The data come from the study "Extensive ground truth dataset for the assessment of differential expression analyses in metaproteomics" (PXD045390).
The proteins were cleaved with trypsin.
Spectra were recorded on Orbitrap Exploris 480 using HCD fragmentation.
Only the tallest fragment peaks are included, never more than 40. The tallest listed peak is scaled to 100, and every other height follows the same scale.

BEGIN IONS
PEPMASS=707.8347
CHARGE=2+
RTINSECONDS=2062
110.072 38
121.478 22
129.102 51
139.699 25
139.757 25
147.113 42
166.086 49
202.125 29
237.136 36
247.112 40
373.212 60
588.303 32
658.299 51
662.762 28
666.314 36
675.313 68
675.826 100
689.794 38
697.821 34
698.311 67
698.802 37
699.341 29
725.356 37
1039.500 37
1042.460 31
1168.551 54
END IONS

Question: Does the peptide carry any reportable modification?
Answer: Yes, list oxidation on M2.

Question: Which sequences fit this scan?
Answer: VM(+15.99)ENSLHGGTPEK (prob. 0.99)

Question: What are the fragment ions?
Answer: 110.072 H immonium; 129.102 y1-H2O; 147.113 y1; 247.112 b2; 373.212 y3; 588.303 y6; 658.299 y12^2; 725.356 y7; 1039.500 y10; 1042.460 b10; 1168.551 y11

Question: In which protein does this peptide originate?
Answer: Two component response regulator transcriptional regulatory protein (RL1835, Q1MI80, Rhizobium johnstonii), residues 134 to 146.

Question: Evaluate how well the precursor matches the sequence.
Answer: The computed m/z is 707.8352; the error is therefore -0.7 ppm.

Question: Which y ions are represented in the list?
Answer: y1, y3, y6, y7, y10, y11 and y12.